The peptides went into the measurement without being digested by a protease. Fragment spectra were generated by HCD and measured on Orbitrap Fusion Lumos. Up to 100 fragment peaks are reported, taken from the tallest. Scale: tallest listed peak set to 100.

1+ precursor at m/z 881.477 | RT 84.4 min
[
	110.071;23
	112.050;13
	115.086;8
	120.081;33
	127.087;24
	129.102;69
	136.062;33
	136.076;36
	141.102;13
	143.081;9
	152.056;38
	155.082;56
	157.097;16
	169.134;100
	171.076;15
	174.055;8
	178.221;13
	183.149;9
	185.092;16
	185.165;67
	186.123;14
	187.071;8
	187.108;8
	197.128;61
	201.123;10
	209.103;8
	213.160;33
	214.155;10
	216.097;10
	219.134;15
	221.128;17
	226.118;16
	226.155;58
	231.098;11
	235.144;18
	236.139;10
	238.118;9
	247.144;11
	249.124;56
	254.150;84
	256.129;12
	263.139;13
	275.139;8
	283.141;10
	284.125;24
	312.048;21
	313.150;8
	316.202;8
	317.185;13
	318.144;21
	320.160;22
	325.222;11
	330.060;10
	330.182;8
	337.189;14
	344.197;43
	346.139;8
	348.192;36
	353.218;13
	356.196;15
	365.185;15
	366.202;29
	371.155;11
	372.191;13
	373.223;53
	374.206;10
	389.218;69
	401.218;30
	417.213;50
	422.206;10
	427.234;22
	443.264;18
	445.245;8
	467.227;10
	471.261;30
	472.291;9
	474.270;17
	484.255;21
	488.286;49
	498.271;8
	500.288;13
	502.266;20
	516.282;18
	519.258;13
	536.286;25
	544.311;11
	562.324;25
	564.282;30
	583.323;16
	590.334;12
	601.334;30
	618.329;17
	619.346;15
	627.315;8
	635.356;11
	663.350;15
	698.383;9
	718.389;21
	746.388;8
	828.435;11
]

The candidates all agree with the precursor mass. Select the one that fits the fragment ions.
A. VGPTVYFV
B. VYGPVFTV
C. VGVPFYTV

Option: B; peptide: VYGPVFTV.

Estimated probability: 95%
Annotated peaks:
mz,ion
120.081,immonium F
136.076,immonium Y
201.123,y2-H2O
219.134,y2
235.144,a2
263.139,b2
320.160,b3
348.192,y3-H2O
366.202,y3
389.218,a4
417.213,b4
488.286,a5
498.271,b5-H2O
516.282,b5
544.311,y5-H2O
562.324,y5
601.334,y6-H2O
619.346,y6
635.356,a6
663.350,b6
746.388,b7-H2O